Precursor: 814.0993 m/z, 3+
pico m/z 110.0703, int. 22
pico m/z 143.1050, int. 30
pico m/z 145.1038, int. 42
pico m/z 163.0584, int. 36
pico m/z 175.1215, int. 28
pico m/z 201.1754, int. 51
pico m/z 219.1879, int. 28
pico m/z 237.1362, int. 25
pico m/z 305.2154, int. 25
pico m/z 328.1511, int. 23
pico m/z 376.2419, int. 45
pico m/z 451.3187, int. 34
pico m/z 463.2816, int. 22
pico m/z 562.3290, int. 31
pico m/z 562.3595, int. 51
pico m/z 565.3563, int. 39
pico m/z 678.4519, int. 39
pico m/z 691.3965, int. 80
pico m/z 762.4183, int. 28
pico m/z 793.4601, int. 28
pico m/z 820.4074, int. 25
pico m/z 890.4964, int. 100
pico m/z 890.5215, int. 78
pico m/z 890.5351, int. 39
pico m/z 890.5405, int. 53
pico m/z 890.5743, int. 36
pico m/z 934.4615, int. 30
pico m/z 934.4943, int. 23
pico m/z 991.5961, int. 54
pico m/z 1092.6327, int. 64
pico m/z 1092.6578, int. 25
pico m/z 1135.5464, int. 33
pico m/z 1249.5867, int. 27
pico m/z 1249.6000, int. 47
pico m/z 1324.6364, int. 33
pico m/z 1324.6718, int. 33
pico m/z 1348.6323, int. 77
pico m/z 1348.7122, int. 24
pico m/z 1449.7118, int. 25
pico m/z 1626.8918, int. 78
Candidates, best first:
- [iTRAQ8plex]-ASVEENSNNVTTPDLNK[iTRAQ8plex], very high
PTMs: an iTRAQ 8-plex tag on the N-terminus and an iTRAQ 8-plex tag on K17
Molecular formula: C88[13C]14H170N28[15N]2O38
Bonds covered: 13 of 16
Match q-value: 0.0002
Measured neutral mass: 2439.276 Da
Stretches of unproven order: A1-S2, E5-N6, S7-N8
Identified fragments: 305.22 = intact tag | 451.32 = y1+ | 463.28 = b2+ | 562.36 = b3+ | 565.36 = y2+ | 678.45 = y3+ | 691.40 = b4+ | 793.46 = y4+ | 890.52 = y5+ | 934.49 = b6+ | 1092.63 = y7+ | 1135.55 = b8+ | 1249.60 = b9+ | 1449.71 = b11+

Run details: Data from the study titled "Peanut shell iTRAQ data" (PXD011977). Origin (species): Arachis hypogaea. The sample: run type: fraction series; material: shell; extract: high-pH reversed-phase peptide fraction; itraq channels: mixed treatment conditions. The digestion used trypsin. Data were collected on TripleTOF 5600.